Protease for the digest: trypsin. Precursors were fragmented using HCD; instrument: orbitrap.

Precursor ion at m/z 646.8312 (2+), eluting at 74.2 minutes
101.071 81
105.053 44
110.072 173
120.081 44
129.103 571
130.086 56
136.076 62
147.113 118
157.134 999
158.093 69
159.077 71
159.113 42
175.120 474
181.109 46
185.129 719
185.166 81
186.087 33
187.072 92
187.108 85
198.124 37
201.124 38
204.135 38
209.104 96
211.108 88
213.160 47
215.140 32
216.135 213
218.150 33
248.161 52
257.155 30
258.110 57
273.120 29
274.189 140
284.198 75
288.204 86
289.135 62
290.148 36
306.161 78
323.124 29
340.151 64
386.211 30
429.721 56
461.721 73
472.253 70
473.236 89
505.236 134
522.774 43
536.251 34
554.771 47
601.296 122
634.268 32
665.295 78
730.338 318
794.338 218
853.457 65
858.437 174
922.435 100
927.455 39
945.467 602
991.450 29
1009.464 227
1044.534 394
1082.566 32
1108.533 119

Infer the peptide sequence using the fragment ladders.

Precursor: m/z 646.8312; charge: 2+; neutral mass: 1291.648 Da.

The y ladder begins at 19.018 (water plus a proton) and is read from the C-terminus:
y1 175.120: +156.102 = R
y2 290.148: +115.028 = D
y4 536.251: +246.103 = a mass that would fit M(+15.99) + V
y5 665.295: +129.044 = E
y6 794.338: +129.043 = E
y7 922.435: +128.097 = K
y8 1009.464: +87.029 = S
y9 1108.533: +99.069 = V
From the last y ion to the whole peptide (MH+): 184.12 = a mass that would fit A + L/I

For the b series, read from the N-terminus and start from a proton (1.007):
b2 185.129: +184.122 = a mass that would fit A + L/I
b3 284.198: +99.069 = V

What the steps support is [184.122 Da]VSKEE[246.103 Da]DR; they leave the rest open.

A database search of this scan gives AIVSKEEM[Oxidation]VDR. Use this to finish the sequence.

184.122 Da is AI, whose residues add up to 184.121.
246.103 Da is M[Oxidation]V, whose residues add up to 246.104.
Its calculated mass is 1291.644 Da, and the precursor gives 1291.648.

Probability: 0.99
Identified fragments:
175.120 y1
290.148 y2
536.251 y4
665.295 y5
794.338 y6
922.435 y7
461.721 y7^2+
1009.464 y8
505.236 y8^2+
1108.533 y9
554.771 y9^2+
185.129 b2
284.198 b3
158.093 y1-17
273.120 y2-17
472.253 y4-64
601.296 y5-64
730.338 y6-64
858.437 y7-64
429.721 y7-64^2+
945.467 y8-64
991.450 y8-18
473.236 y8-64^2+
1044.534 y9-64
522.774 y9-64^2+
157.134 a2
159.113 internal VS-28
185.166 internal IV-28
187.108 internal VS
198.124 internal SK-18
213.160 internal IV
216.135 internal SK